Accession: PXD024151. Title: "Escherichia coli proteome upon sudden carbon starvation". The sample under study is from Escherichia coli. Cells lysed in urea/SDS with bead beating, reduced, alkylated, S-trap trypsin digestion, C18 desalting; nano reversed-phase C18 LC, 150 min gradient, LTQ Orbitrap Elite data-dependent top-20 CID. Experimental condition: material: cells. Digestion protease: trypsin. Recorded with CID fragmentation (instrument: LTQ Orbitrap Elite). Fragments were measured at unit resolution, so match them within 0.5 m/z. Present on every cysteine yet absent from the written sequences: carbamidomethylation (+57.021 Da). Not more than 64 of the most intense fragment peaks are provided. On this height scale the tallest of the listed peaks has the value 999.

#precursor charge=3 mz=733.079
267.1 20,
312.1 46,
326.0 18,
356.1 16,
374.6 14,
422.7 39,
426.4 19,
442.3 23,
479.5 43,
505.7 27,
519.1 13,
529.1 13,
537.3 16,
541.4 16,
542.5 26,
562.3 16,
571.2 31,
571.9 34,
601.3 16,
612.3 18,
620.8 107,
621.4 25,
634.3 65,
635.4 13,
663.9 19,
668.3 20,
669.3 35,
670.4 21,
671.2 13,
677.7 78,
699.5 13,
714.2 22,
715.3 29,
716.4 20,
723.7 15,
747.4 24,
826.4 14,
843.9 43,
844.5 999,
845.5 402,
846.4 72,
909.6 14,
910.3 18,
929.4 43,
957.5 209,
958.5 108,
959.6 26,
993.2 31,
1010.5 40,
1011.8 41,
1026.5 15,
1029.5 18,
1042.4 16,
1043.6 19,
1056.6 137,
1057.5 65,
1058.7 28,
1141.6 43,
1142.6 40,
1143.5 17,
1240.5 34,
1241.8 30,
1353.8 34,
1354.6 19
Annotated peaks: 634.3 [y5], 747.4 [y6 +L], 844.5 [y7 +P], 422.7 [y7²⁺], 957.5 [y8 +L], 479.5 [y8²⁺], 1056.6 [y9 +V], 993.2 [y18²⁺], 312.1 [b3 +VLV], 669.3 [b6 +NDK], 1010.5 [b10], 505.7 [b10²⁺], 1141.6 [b11 +M], 571.2 [b11²⁺], 1240.5 [b12 +V], 620.8 [b12²⁺], 1353.8 [b13 +L], 668.3 [b13-H2O²⁺], 635.4 [y5 13C], 845.5 [y7 13C], 958.5 [y8 13C], 1057.5 [y9 13C], 1354.6 [b13 13C]
Top hit: VLVNDKGGNLMVLPLDQMLK
Confidence: confident, 99%
Also possible: nothing close
Modifications: none; Chemical formula: C97H169N25O28S2; Matched intensity: 72%; Bonds covered: 9 of 19; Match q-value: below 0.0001; From protein: Protein HflK (hflK, P0ABC8); Species: Escherichia coli; Precursor neutral mass: 2196.215 Da